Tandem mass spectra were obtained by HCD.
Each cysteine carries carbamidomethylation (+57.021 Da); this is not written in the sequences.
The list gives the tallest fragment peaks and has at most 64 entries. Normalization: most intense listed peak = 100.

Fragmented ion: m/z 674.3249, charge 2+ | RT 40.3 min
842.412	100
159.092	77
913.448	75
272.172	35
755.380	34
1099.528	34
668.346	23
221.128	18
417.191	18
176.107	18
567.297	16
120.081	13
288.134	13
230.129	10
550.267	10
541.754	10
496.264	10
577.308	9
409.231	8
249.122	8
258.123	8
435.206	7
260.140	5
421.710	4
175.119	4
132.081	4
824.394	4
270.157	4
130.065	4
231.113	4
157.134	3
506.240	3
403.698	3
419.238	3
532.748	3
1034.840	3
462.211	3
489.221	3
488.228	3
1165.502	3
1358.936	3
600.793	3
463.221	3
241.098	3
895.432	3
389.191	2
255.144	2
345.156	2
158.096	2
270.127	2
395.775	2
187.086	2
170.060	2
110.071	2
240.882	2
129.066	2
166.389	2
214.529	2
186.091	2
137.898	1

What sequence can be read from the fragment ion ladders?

The precursor ion at m/z 674.3249 carries charge 2+, so its neutral mass is 1346.635 Da.

Take water plus a proton (19.018) as the start and read the y series from the C-terminus:
y1 175.119: +156.101 = R
y2 272.172: +97.053 = P
y3 409.231: +137.059 = H
y4 496.264: +87.033 = S
y5 567.297: +71.033 = A
y6 668.346: +101.049 = T
y7 755.380: +87.034 = S
y8 842.412: +87.032 = S
y9 913.448: +71.036 = A
y10 1099.528: +186.080 = W
The whole peptide (MH+) lies 248.11 above the last y ion, matching perhaps F + T (order unknown)

b series from the N-terminal end, starting value H+ (1.007):
b2 249.122: +248.115 = perhaps F + T (order unknown)
b3 435.206: +186.084 = W
b4 506.240: +71.034 = A

These singly charged ions give only part of the sequence: {248.115}WASSTASHPR.

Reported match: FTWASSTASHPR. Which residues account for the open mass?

FT weighs 248.116, for the gap of 248.115.
Its calculated mass is 1346.637 Da, and the precursor gives 1346.635.

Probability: 0.99
Identified fragments: 842.412 = y8; 159.092 = immonium W; 913.448 = y9; 272.172 = y2; 755.380 = y7; 1099.528 = y10; 668.346 = y6; 221.128 = a2; 417.191 = b3-H2O; 567.297 = y5; 120.081 = immonium F; 288.134 = internal-TW; 230.129 = internal-WA-CO; 550.267 = y10 2+; 541.754 = y10-NH3 2+; 496.264 = y4; 409.231 = y3; 249.122 = b2; 258.123 = internal-WA; 435.206 = b3; 260.140 = internal-TW-CO; 421.710 = y8 2+; 175.119 = y1; 824.394 = y8-H2O; 231.113 = b2-H2O; 506.240 = b4; 488.228 = b4-H2O; 600.793 = y11 2+; 895.432 = y9-H2O; 255.144 = y2-NH3; 345.156 = internal-WAS; 110.071 = immonium H